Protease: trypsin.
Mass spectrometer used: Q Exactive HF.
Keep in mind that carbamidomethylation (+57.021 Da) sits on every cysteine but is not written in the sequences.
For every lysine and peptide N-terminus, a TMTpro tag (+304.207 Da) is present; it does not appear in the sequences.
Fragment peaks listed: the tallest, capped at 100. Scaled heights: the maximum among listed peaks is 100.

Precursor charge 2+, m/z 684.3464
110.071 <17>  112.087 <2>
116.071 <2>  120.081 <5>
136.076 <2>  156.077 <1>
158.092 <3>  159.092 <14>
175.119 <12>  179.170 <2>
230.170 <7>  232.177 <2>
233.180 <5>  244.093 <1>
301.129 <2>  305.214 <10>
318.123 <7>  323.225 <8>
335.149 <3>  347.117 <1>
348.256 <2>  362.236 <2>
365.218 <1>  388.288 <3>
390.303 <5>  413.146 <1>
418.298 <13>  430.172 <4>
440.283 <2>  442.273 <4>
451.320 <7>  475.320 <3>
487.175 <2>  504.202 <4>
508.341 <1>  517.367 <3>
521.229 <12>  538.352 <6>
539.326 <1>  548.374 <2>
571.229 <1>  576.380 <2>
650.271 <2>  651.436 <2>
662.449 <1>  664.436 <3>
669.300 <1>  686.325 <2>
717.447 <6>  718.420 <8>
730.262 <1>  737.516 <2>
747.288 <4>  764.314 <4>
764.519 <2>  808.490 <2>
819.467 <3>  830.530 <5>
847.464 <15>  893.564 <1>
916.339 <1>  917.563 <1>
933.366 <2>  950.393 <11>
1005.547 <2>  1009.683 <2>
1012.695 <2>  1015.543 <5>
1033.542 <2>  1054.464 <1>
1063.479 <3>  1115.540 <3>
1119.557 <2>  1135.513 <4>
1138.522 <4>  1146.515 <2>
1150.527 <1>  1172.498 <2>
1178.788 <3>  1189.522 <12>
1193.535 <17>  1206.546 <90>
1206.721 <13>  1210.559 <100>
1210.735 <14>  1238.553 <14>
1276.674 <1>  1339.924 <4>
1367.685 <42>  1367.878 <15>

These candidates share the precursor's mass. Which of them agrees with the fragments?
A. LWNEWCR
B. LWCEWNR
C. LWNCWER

A: LWNEWCR.

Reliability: high
Identified fragments: precursor (1367.685); b4 (847.464); imm. W (159.092); b1 (418.298); y3 (521.229); y1 (175.119); y6 (950.393); cleaved tag (305.214); b3 (718.420); y2-NH3 (318.123); a1 (390.303); WNE internal (430.172); y5 (764.314); y5-NH3 (747.288); y3-NH3 (504.202); a4 (819.467); y1-NH3 (158.092); y2 (335.149); y4 (650.271); imm. R-NH3 (112.087); y6-NH3 (933.366); b5 (1033.542); a2 (576.380); a5 (1005.547)